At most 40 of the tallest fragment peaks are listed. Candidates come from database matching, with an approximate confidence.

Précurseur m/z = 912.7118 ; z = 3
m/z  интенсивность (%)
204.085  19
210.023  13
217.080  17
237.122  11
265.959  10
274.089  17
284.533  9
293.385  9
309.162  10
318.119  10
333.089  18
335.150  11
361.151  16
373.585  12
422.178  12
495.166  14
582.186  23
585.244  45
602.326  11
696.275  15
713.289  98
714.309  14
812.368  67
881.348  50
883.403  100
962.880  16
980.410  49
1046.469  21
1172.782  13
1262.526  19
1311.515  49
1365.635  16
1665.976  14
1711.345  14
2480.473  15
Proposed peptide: [Carbamyl]-GNDDHWIVDTDYDTYAVQYSC[Carbamidomethyl]R (prob. 70%); or none of these (prob. 30%)
Measured neutral mass: 2735.114 Da
Fragment annotation: int DT at 217.080 | y2-NH3 at 318.119 | y2 at 335.150 | y3 at 422.178 | int DTDY at 495.166 | b5 at 582.186 | y4 at 585.244 | y5-NH3 at 696.275 | y6 at 812.368 | b7 at 881.348 | y7 at 883.403 | b16^2 at 962.880 | b8 at 980.410 | y8 at 1046.469 | y10 at 1262.526 | b11 at 1311.515

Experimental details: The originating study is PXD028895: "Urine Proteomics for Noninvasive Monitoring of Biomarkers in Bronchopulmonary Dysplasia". The origin of the sample is Homo sapiens. Sample details: material: urine; time: within 72 hours of birth; extract: MStern Blotting tryptic digest. Cleavage enzyme: trypsin. These are HCD spectra acquired on Q Exactive.